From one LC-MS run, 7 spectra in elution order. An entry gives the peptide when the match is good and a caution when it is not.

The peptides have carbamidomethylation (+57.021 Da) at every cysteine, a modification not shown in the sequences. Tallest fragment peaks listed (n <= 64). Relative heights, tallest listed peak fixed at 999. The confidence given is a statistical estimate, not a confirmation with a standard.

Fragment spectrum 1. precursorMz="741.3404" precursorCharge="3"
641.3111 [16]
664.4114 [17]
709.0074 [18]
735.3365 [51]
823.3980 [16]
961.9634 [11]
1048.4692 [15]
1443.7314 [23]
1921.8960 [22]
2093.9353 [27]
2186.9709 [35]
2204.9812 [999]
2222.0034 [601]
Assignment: QGDFESDHSGY(+79.97)VRPVPVPR
Posterior probability: 85%
Competing matches: something else, 15%
Fragment annotation:
641.3111 [16] = unknown
664.4114 [17] = y6
709.0074 [18] = unknown
735.3365 [51] = precursor-H2O³⁺
823.3980 [16] = y14²⁺
961.9634 [11] = unknown
1048.4692 [15] = unknown
1443.7314 [23] = y12
1921.8960 [22] = y16
2093.9353 [27] = y18
2186.9709 [35] = unknown
2204.9812 [999] = unknown
2222.0034 [601] = precursor

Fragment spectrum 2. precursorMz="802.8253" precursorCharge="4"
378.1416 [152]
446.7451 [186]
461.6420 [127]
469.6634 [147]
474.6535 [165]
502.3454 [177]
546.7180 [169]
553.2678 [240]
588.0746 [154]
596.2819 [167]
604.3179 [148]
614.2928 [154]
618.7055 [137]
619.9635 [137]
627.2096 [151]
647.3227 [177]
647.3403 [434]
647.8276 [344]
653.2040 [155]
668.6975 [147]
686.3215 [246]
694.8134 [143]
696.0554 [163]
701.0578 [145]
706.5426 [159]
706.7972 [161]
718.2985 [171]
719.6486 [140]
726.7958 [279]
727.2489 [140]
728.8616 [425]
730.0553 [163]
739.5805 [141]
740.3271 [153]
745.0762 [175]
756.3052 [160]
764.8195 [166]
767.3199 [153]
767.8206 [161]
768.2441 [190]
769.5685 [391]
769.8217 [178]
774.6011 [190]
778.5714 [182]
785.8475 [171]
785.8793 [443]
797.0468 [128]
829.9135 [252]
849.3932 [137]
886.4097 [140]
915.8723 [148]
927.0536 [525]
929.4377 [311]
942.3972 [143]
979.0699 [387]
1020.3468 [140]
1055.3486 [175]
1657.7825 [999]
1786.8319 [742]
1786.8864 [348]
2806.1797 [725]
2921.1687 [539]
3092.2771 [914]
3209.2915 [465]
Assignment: GTEPS(+79.97)TDGETS(+79.97)EAESNYSVSEHHDTILR
Posterior probability: 25%
Competing matches: GTEPS(+79.97)TDGET(+79.97)SEAESNYSVSEHHDTILR, 20%; GT(+79.97)EPSTDGETS(+79.97)EAESNYSVSEHHDTILR, 10%; GTEPST(+79.97)DGETS(+79.97)EAESNYSVSEHHDTILR, 10%; something else, 35%
The doubt is over which residue is modified.
Fragment annotation, assuming the first:
378.1416 [152] = unknown
446.7451 [186] = unknown
461.6420 [127] = unknown
469.6634 [147] = unknown
474.6535 [165] = unknown
502.3454 [177] = unknown
546.7180 [169] = unknown
553.2678 [240] = y14³⁺
588.0746 [154] = unknown
596.2819 [167] = y15³⁺
604.3179 [148] = unknown
614.2928 [154] = unknown
618.7055 [137] = unknown
619.9635 [137] = y16³⁺
627.2096 [151] = unknown
647.3227 [177] = y11²⁺
647.3403 [434] = unknown
647.8276 [344] = unknown
653.2040 [155] = unknown
668.6975 [147] = unknown
686.3215 [246] = unknown
694.8134 [143] = unknown
696.0554 [163] = unknown
701.0578 [145] = unknown
706.5426 [159] = unknown
706.7972 [161] = unknown
718.2985 [171] = unknown
719.6486 [140] = unknown
726.7958 [279] = unknown
727.2489 [140] = unknown
728.8616 [425] = y12²⁺
730.0553 [163] = unknown
739.5805 [141] = unknown
740.3271 [153] = unknown
745.0762 [175] = unknown
756.3052 [160] = unknown
764.8195 [166] = unknown
767.3199 [153] = unknown
767.8206 [161] = unknown
768.2441 [190] = b7
769.5685 [391] = unknown
769.8217 [178] = unknown
774.6011 [190] = unknown
778.5714 [182] = unknown
785.8475 [171] = unknown
785.8793 [443] = y13²⁺
797.0468 [128] = unknown
829.9135 [252] = unknown
849.3932 [137] = unknown
886.4097 [140] = unknown
915.8723 [148] = unknown
927.0536 [525] = unknown
929.4377 [311] = y16²⁺
942.3972 [143] = unknown
979.0699 [387] = unknown
1020.3468 [140] = unknown
1055.3486 [175] = b10
1657.7825 [999] = y14
1786.8319 [742] = y15
1786.8864 [348] = unknown
2806.1797 [725] = unknown
2921.1687 [539] = y25
3092.2771 [914] = unknown
3209.2915 [465] = unknown

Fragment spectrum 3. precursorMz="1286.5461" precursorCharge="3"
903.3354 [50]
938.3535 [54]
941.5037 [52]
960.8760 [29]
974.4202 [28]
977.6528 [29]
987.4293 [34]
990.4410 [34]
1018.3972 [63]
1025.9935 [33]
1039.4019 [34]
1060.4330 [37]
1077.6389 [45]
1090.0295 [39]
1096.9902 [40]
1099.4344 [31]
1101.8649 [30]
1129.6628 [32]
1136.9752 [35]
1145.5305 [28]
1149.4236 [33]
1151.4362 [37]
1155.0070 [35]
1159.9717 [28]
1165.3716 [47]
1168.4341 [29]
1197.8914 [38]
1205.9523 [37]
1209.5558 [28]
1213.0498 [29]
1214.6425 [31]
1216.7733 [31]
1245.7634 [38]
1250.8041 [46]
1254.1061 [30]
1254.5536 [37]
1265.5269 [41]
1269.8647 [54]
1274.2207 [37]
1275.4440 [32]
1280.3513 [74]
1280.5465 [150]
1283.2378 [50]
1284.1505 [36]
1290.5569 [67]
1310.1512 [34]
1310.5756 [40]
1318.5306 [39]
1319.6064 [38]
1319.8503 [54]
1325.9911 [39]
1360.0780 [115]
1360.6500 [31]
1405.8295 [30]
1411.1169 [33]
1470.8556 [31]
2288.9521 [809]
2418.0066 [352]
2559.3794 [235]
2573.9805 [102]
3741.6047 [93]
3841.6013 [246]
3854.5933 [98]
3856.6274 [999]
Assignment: TCESSNTSATTTSIQPNLENSNSSSELNSSQS(+79.97)ESAK
Posterior probability: 15%
Competing matches: TCESSNTSATTTSIQPNLENSNSSSELNSS(+79.97)QSESAK, 15%; TCESSNTSATTTSIQPNLENSNSSSELNS(+79.97)SQSESAK, 15%; TCESSNTSATTTSIQPNLENSNSSSELNSSQSES(+79.97)AK, 15%; something else, 40%
The doubt is over which residue is modified.
Fragment annotation, assuming the first:
903.3354 [50] = y8
938.3535 [54] = b9
941.5037 [52] = unknown
960.8760 [29] = unknown
974.4202 [28] = unknown
977.6528 [29] = unknown
987.4293 [34] = unknown
990.4410 [34] = y19-H3PO4²⁺
1018.3972 [63] = unknown
1025.9935 [33] = unknown
1039.4019 [34] = b10
1060.4330 [37] = unknown
1077.6389 [45] = unknown
1090.0295 [39] = unknown
1096.9902 [40] = unknown
1099.4344 [31] = unknown
1101.8649 [30] = unknown
1129.6628 [32] = unknown
1136.9752 [35] = unknown
1145.5305 [28] = unknown
1149.4236 [33] = unknown
1151.4362 [37] = unknown
1155.0070 [35] = unknown
1159.9717 [28] = unknown
1165.3716 [47] = unknown
1168.4341 [29] = unknown
1197.8914 [38] = unknown
1205.9523 [37] = unknown
1209.5558 [28] = unknown
1213.0498 [29] = unknown
1214.6425 [31] = unknown
1216.7733 [31] = unknown
1245.7634 [38] = unknown
1250.8041 [46] = unknown
1254.1061 [30] = unknown
1254.5536 [37] = unknown
1265.5269 [41] = unknown
1269.8647 [54] = unknown
1274.2207 [37] = unknown
1275.4440 [32] = unknown
1280.3513 [74] = unknown
1280.5465 [150] = precursor-H2O³⁺
1283.2378 [50] = unknown
1284.1505 [36] = unknown
1290.5569 [67] = unknown
1310.1512 [34] = unknown
1310.5756 [40] = unknown
1318.5306 [39] = unknown
1319.6064 [38] = unknown
1319.8503 [54] = unknown
1325.9911 [39] = unknown
1360.0780 [115] = unknown
1360.6500 [31] = unknown
1405.8295 [30] = unknown
1411.1169 [33] = unknown
1470.8556 [31] = unknown
2288.9521 [809] = y21
2418.0066 [352] = unknown
2559.3794 [235] = unknown
2573.9805 [102] = unknown
3741.6047 [93] = unknown
3841.6013 [246] = unknown
3854.5933 [98] = unknown
3856.6274 [999] = unknown

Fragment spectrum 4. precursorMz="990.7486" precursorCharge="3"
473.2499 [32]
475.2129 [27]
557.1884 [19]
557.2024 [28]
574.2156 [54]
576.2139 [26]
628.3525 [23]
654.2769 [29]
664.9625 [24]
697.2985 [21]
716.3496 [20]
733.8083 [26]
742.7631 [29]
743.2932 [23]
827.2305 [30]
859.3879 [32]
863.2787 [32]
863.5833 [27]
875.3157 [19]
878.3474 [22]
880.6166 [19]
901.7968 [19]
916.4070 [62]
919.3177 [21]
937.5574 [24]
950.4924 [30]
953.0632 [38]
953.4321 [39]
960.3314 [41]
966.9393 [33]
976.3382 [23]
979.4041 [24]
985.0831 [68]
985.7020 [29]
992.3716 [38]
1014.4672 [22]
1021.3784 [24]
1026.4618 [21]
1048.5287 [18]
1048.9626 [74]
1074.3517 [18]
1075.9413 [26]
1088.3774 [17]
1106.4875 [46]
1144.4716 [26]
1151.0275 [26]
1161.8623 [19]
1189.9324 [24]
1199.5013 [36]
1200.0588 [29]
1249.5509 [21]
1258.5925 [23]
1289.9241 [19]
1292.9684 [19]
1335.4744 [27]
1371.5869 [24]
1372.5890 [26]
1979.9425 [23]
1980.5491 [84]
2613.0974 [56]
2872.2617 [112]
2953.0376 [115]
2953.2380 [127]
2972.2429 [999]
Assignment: NDQDTWDYTNPNLSGQGDPGS(+79.97)NPNKR
Posterior probability: 80%
Competing matches: NDQDTWDYTNPNLS(+79.97)GQGDPGSNPNKR, 5%
The doubt is over which residue is modified.
Fragment annotation, assuming the first:
473.2499 [32] = unknown
475.2129 [27] = y8²⁺
557.1884 [19] = b5-NH3
557.2024 [28] = unknown
574.2156 [54] = b5
576.2139 [26] = unknown
628.3525 [23] = y5
654.2769 [29] = unknown
664.9625 [24] = unknown
697.2985 [21] = y13²⁺
716.3496 [20] = unknown
733.8083 [26] = unknown
742.7631 [29] = unknown
743.2932 [23] = unknown
827.2305 [30] = unknown
859.3879 [32] = y16²⁺
863.2787 [32] = unknown
863.5833 [27] = unknown
875.3157 [19] = b7
878.3474 [22] = unknown
880.6166 [19] = unknown
901.7968 [19] = unknown
916.4070 [62] = y17²⁺
919.3177 [21] = unknown
937.5574 [24] = unknown
950.4924 [30] = unknown
953.0632 [38] = unknown
953.4321 [39] = unknown
960.3314 [41] = unknown
966.9393 [33] = y18²⁺
976.3382 [23] = unknown
979.4041 [24] = unknown
985.0831 [68] = precursor-NH3³⁺
985.7020 [29] = unknown
992.3716 [38] = unknown
1014.4672 [22] = unknown
1021.3784 [24] = unknown
1026.4618 [21] = unknown
1048.5287 [18] = unknown
1048.9626 [74] = unknown
1074.3517 [18] = unknown
1075.9413 [26] = unknown
1088.3774 [17] = unknown
1106.4875 [46] = unknown
1144.4716 [26] = unknown
1151.0275 [26] = unknown
1161.8623 [19] = unknown
1189.9324 [24] = unknown
1199.5013 [36] = unknown
1200.0588 [29] = unknown
1249.5509 [21] = unknown
1258.5925 [23] = unknown
1289.9241 [19] = unknown
1292.9684 [19] = unknown
1335.4744 [27] = unknown
1371.5869 [24] = unknown
1372.5890 [26] = unknown
1979.9425 [23] = unknown
1980.5491 [84] = unknown
2613.0974 [56] = y23
2872.2617 [112] = unknown
2953.0376 [115] = unknown
2953.2380 [127] = unknown
2972.2429 [999] = unknown

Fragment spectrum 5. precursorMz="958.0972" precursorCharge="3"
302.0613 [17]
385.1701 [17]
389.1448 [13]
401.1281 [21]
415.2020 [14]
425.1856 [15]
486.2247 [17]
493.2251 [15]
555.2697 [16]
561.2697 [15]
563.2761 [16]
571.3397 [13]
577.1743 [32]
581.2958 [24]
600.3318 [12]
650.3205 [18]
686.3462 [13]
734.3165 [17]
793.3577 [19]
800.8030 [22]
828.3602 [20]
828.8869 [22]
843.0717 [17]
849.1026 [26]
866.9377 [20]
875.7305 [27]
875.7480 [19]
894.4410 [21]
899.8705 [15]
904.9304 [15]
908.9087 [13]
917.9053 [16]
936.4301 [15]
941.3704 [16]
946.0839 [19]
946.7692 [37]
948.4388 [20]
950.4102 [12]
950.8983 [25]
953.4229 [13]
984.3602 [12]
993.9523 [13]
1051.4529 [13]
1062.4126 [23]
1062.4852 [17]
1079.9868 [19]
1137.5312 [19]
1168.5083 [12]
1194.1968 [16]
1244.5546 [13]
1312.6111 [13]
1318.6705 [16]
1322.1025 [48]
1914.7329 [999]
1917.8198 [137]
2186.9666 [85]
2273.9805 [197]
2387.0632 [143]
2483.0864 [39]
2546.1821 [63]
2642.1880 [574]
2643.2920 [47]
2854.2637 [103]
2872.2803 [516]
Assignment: ETPGTLSSDTNDSGVELGEESRSS(+79.97)PLK
Posterior probability: 35%
Competing matches: ETPGTLSSDTNDSGVELGEESRS(+79.97)SPLK, 10%; ETPGTLSSDTNDSGVELGEES(+79.97)RSSPLK, 5%; something else, 50%
The doubt is over which residue is modified.
Fragment annotation, assuming the first:
302.0613 [17] = unknown
385.1701 [17] = b4
389.1448 [13] = unknown
401.1281 [21] = unknown
415.2020 [14] = unknown
425.1856 [15] = unknown
486.2247 [17] = b5
493.2251 [15] = unknown
555.2697 [16] = unknown
561.2697 [15] = unknown
563.2761 [16] = unknown
571.3397 [13] = unknown
577.1743 [32] = unknown
581.2958 [24] = b6-H2O
600.3318 [12] = unknown
650.3205 [18] = unknown
686.3462 [13] = b7
734.3165 [17] = unknown
793.3577 [19] = unknown
800.8030 [22] = unknown
828.3602 [20] = unknown
828.8869 [22] = unknown
843.0717 [17] = unknown
849.1026 [26] = unknown
866.9377 [20] = unknown
875.7305 [27] = unknown
875.7480 [19] = unknown
894.4410 [21] = unknown
899.8705 [15] = unknown
904.9304 [15] = unknown
908.9087 [13] = unknown
917.9053 [16] = unknown
936.4301 [15] = unknown
941.3704 [16] = unknown
946.0839 [19] = unknown
946.7692 [37] = unknown
948.4388 [20] = unknown
950.4102 [12] = unknown
950.8983 [25] = unknown
953.4229 [13] = unknown
984.3602 [12] = unknown
993.9523 [13] = unknown
1051.4529 [13] = unknown
1062.4126 [23] = unknown
1062.4852 [17] = unknown
1079.9868 [19] = unknown
1137.5312 [19] = unknown
1168.5083 [12] = unknown
1194.1968 [16] = unknown
1244.5546 [13] = y23²⁺
1312.6111 [13] = y25-H2O²⁺
1318.6705 [16] = unknown
1322.1025 [48] = unknown
1914.7329 [999] = unknown
1917.8198 [137] = unknown
2186.9666 [85] = y20
2273.9805 [197] = y21
2387.0632 [143] = y22
2483.0864 [39] = unknown
2546.1821 [63] = unknown
2642.1880 [574] = y25
2643.2920 [47] = unknown
2854.2637 [103] = unknown
2872.2803 [516] = precursor

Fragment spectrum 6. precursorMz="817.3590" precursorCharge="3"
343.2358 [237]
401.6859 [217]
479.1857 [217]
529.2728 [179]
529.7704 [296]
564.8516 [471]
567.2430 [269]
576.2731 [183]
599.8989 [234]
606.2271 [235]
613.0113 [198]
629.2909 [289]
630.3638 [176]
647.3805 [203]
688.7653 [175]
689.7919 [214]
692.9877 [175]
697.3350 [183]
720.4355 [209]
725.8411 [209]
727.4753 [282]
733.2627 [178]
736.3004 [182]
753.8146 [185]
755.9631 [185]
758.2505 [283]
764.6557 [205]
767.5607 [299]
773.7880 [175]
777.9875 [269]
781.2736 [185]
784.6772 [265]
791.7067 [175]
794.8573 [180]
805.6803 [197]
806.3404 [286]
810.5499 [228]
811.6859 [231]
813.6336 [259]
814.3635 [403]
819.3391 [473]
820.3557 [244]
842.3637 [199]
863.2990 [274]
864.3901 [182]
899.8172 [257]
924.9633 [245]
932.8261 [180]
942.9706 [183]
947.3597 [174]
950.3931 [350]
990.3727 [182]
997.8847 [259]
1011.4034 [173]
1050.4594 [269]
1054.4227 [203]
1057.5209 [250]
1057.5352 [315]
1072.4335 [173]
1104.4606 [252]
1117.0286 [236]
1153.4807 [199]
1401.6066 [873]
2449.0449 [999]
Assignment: KLDDSCSGSVTY(+79.97)SY(+79.97)SALIVPK
Posterior probability: 85%
Competing matches: something else, 15%
Fragment annotation:
343.2358 [237] = y3
401.6859 [217] = unknown
479.1857 [217] = unknown
529.2728 [179] = y9²⁺
529.7704 [296] = unknown
564.8516 [471] = unknown
567.2430 [269] = b11-NH3²⁺
576.2731 [183] = unknown
599.8989 [234] = unknown
606.2271 [235] = unknown
613.0113 [198] = unknown
629.2909 [289] = unknown
630.3638 [176] = unknown
647.3805 [203] = unknown
688.7653 [175] = b12-NH3²⁺
689.7919 [214] = unknown
692.9877 [175] = unknown
697.3350 [183] = unknown
720.4355 [209] = unknown
725.8411 [209] = unknown
727.4753 [282] = y7
733.2627 [178] = unknown
736.3004 [182] = unknown
753.8146 [185] = unknown
755.9631 [185] = unknown
758.2505 [283] = unknown
764.6557 [205] = unknown
767.5607 [299] = unknown
773.7880 [175] = unknown
777.9875 [269] = unknown
781.2736 [185] = unknown
784.6772 [265] = unknown
791.7067 [175] = unknown
794.8573 [180] = unknown
805.6803 [197] = unknown
806.3404 [286] = b7
810.5499 [228] = unknown
811.6859 [231] = precursor-NH3³⁺
813.6336 [259] = unknown
814.3635 [403] = y14-NH3²⁺
819.3391 [473] = unknown
820.3557 [244] = unknown
842.3637 [199] = unknown
863.2990 [274] = unknown
864.3901 [182] = unknown
899.8172 [257] = unknown
924.9633 [245] = unknown
932.8261 [180] = b16-NH3²⁺
942.9706 [183] = unknown
947.3597 [174] = unknown
950.3931 [350] = b9
990.3727 [182] = unknown
997.8847 [259] = b17²⁺
1011.4034 [173] = unknown
1050.4594 [269] = unknown
1054.4227 [203] = b18²⁺
1057.5209 [250] = unknown
1057.5352 [315] = y9
1072.4335 [173] = unknown
1104.4606 [252] = unknown
1117.0286 [236] = unknown
1153.4807 [199] = unknown
1401.6066 [873] = y11
2449.0449 [999] = unknown

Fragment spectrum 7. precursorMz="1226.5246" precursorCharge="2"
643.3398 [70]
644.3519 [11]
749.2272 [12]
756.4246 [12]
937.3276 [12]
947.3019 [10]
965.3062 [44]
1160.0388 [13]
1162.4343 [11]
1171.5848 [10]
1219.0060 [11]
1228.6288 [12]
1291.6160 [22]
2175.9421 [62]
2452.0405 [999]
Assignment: YNPMY(+79.97)SEPVDQEYLPEELR
Posterior probability: 60%
Competing matches: Y(+79.97)NPMYSEPVDQEYLPEELR, 25%
The doubt is over which residue is modified.
Fragment annotation, assuming the first:
643.3398 [70] = y5
644.3519 [11] = unknown
749.2272 [12] = unknown
756.4246 [12] = y6
937.3276 [12] = unknown
947.3019 [10] = b7-H2O
965.3062 [44] = b7
1160.0388 [13] = unknown
1162.4343 [11] = unknown
1171.5848 [10] = unknown
1219.0060 [11] = unknown
1228.6288 [12] = unknown
1291.6160 [22] = y10
2175.9421 [62] = unknown
2452.0405 [999] = precursor

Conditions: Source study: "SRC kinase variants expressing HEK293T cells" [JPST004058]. The origin of the sample is Homo sapiens. Experimental condition: strain: HEK293T; material: cell lysate; extract: TiO2 phosphopeptide enrichment. Proteins were digested with trypsin.